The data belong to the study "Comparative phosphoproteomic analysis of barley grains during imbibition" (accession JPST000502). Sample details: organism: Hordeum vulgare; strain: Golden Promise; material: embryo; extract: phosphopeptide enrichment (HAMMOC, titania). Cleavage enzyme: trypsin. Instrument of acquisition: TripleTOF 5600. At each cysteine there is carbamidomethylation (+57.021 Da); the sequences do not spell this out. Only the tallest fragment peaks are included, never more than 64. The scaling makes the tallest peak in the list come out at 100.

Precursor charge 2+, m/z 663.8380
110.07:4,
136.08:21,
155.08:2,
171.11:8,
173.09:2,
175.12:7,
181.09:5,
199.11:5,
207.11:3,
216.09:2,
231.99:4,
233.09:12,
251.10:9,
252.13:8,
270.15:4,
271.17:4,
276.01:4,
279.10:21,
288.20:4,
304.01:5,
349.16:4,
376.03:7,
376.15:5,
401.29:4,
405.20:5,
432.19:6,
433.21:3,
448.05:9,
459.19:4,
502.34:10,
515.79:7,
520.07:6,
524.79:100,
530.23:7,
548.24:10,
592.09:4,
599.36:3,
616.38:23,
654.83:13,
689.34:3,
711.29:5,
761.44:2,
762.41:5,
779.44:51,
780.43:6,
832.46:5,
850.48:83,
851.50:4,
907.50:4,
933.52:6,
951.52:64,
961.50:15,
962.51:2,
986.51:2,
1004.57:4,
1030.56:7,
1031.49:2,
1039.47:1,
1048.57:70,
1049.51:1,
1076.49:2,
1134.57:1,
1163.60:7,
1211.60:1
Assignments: 175.12 y1 +R | 288.20 y2 +L | 401.29 y3 +I | 502.34 y4 +T | 616.38 y5 +N | 779.44 y6 +Y | 850.48 y7 +A | 951.52 y8 +T | 1048.57 y9 +P | 524.79 y9^2 | 1163.60 y10 +D | 279.10 b2 +YD | 376.15 b3 +P | 548.24 b5 +TA | 711.29 b6 +Y | 1039.47 b9 +NTI | 271.17 y2-NH3 | 599.36 y5-NH3 | 761.44 y6-H2O | 762.41 y6-NH3 | 832.46 y7-H2O | 933.52 y8-H2O | 1030.56 y9-H2O | 515.79 y9-H2O^2 | 459.19 b4-H2O | 530.23 b5-H2O | 1134.57 b10-H2O | 251.10 a2 | 654.83 prec-H2O^2 | 136.08 imm. Y
Suggested sequence: YDPTAYNTILR
Reliability: near certain
Bonds covered: 10 of 10
Measured neutral mass: 1325.661 Da
Order not fixed by the main ion series: none